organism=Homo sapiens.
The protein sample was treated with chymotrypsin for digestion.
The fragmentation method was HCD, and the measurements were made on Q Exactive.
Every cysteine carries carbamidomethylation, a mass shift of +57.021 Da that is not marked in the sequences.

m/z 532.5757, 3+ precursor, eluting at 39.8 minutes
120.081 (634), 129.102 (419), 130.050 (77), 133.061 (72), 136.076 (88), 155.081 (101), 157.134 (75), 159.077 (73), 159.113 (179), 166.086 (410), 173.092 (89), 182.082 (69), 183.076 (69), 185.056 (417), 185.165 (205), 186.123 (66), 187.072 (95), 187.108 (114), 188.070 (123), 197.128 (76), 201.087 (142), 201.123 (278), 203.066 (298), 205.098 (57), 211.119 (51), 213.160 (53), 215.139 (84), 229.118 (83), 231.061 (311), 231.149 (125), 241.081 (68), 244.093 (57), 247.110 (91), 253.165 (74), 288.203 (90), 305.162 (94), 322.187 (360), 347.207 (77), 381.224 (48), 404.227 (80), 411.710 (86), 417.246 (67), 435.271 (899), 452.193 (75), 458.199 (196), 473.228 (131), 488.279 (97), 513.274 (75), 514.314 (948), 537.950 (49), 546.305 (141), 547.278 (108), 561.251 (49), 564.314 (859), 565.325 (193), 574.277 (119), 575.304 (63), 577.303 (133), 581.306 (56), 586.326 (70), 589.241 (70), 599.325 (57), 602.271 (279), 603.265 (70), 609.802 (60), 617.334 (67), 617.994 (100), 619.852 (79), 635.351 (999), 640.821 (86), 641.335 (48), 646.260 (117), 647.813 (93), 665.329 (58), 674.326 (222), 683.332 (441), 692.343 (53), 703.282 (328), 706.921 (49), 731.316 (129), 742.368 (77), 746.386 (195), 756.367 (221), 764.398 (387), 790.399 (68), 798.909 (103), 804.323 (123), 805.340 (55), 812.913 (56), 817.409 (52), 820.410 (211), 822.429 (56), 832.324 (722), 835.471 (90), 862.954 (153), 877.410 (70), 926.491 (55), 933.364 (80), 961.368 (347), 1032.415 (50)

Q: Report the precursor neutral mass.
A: 1594.705 Da, calculated as (m/z − 1.00728) × 3.

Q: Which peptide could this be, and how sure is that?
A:
- DDARMGGEEAEIRF, probability 0.99

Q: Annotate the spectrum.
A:
mz,ion
635.351,y5
435.271,y3
564.314,y4
832.324,b8
120.081,immonium F
683.332,y12^2
166.086,y1
764.398,y6
322.187,y2
961.368,b9
703.282,b7
231.061,b2
203.066,a2
674.326,y12-H2O^2
458.199,b4
746.386,y6-H2O
201.087,int(EA)
546.305,y4-H2O
646.260,b6
187.072,int(DA)
305.162,y2-NH3
647.813,y11^2
173.092,int(EA-CO)
159.077,int(DA-CO)
589.241,b5
183.076,int(EA-H2O)
617.334,y5-H2O
244.093,int(GGE)
561.251,y10-NH3^2